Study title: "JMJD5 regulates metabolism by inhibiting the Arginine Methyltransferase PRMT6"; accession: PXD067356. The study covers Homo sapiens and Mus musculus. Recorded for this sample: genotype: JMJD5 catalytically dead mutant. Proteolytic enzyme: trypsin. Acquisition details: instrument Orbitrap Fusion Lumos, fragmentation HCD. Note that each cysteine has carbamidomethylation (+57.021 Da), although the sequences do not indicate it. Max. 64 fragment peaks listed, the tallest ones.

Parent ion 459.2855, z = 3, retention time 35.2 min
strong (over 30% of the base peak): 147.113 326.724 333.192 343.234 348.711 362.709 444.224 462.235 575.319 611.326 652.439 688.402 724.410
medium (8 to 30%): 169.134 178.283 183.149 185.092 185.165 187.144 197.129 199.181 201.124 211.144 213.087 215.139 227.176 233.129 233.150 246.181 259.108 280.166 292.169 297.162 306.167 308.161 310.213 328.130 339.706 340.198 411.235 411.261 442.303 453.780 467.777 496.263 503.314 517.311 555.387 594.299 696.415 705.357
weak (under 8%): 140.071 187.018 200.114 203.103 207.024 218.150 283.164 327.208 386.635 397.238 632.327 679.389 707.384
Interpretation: (+43.01)-RKGPELPLVPVK (confidence 0.60)
Precursor neutral mass: 1374.835 Da
Labelled peaks: 147.113 y1 | 246.181 y2 | 343.234 y3 | 442.303 y4 | 555.387 y5 | 652.439 y6 | 326.724 y6(2+) | 200.114 b1 | 611.326 b5 | 306.167 b5(2+) | 724.410 b6 | 362.709 b6(2+) | 411.235 b7(2+) | 467.777 b8(2+) | 517.311 b9(2+) | 594.299 b5-17 | 297.162 b5-18(2+) | 707.384 b6-17 | 696.415 a6 | 169.134 internal VP-28 | 183.149 internal LP-28 | 197.129 internal VP | 211.144 internal LP | 310.213 internal PLV